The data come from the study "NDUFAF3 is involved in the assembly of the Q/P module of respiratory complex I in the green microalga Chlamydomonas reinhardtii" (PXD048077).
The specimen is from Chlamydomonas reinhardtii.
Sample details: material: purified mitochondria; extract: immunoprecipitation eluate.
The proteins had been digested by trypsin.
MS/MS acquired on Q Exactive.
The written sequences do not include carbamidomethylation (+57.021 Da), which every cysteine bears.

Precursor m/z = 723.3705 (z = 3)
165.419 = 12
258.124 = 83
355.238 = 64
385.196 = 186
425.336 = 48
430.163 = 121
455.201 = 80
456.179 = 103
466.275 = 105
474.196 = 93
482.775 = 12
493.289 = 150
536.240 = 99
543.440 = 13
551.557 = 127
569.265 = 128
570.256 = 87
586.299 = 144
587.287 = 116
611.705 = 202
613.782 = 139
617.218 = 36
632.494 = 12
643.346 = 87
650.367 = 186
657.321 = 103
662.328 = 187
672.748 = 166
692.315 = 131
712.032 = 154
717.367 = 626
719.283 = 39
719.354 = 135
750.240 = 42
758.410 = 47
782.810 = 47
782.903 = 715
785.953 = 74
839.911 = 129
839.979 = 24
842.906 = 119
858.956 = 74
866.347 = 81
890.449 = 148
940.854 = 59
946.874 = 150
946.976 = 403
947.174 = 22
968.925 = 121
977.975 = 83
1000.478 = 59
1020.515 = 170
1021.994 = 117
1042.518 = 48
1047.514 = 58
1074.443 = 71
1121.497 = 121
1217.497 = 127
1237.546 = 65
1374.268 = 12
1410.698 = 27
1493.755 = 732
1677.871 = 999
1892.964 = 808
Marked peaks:
258.124 b2-H2O
466.275 y3
474.196 b4-NH3
586.299 b5-H2O
587.287 b5-NH3
662.328 y11++
717.367 precursor-H2O+++
782.903 y14++
842.906 b16-H2O++
946.976 y17++
1020.515 y18++
1493.755 y13
1677.871 y15
1892.964 y17
Candidate: QFNTIAGLMEGTARPDYKR
Confidence in the match: 90%
Other candidates: none
PTMs: none | Calculated mass: 2167.0844 Da | Mass error: +2.4 ppm | Matched intensity: 54% | Backbone bonds with an ion: 7 of 18